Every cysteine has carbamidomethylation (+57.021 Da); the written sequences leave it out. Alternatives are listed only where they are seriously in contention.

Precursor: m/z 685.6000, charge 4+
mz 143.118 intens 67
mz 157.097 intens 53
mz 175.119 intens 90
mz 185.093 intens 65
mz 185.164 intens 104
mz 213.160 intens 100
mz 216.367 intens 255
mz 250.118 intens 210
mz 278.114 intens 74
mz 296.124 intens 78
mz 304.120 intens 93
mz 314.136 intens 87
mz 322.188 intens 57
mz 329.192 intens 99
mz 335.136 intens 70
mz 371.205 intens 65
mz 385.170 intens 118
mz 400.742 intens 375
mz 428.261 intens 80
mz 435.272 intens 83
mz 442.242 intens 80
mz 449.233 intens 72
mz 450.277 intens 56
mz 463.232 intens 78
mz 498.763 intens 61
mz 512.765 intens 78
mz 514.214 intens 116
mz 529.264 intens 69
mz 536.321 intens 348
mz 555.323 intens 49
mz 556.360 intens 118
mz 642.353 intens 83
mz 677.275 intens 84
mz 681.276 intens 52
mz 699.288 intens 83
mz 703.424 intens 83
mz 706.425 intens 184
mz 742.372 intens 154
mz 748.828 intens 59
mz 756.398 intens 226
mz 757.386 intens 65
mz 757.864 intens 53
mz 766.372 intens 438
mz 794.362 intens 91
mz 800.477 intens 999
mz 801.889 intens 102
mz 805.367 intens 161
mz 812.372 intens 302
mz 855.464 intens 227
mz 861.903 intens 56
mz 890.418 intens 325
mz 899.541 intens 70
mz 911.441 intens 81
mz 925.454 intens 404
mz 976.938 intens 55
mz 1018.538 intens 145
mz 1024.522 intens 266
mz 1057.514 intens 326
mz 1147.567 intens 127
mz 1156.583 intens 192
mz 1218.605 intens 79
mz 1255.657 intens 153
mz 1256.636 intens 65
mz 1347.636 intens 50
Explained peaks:
ion	m/z
a2	143.118
internal PSE-18	296.124
internal PSE	314.136
y3	371.205
internal APSE	385.170
y4	442.242
b9(2+)	463.232
b10(2+)	512.765
internal PSEAE	514.214
y5	555.323
y6	642.353
internal PSEAEY	677.275
b7-18	681.276
b7	699.288
y7	756.398
y14-17(2+)	757.864
y14(2+)	766.372
b8-18	794.362
y15(2+)	801.889
b8	812.372
y8	855.464
b9	925.454
y9	1018.538
b10	1024.522
y10	1147.567
y11	1218.605
y12	1347.636
ID: IGCHGSSLLVLAPSEAEYVNSLASHK (prob. 99%)
Modifications: only the fixed ones
Calculated monoisotopic mass: 2738.3698 Da
Source protein: ATP-dependent RNA helicase (DDX31, A0AAA9RRF7)
Location: 524-549
Protein's organism: Bos taurus
Observed mass: 2738.371 Da

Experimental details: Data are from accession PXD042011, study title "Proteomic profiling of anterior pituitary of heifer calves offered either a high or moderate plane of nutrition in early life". Organism of origin: Bos taurus. The sample: material: anterior pituitary; time: 21 weeks of age. For digestion, trypsin was used. Spectra were acquired by HCD fragmentation; the instrument was Q Exactive HF.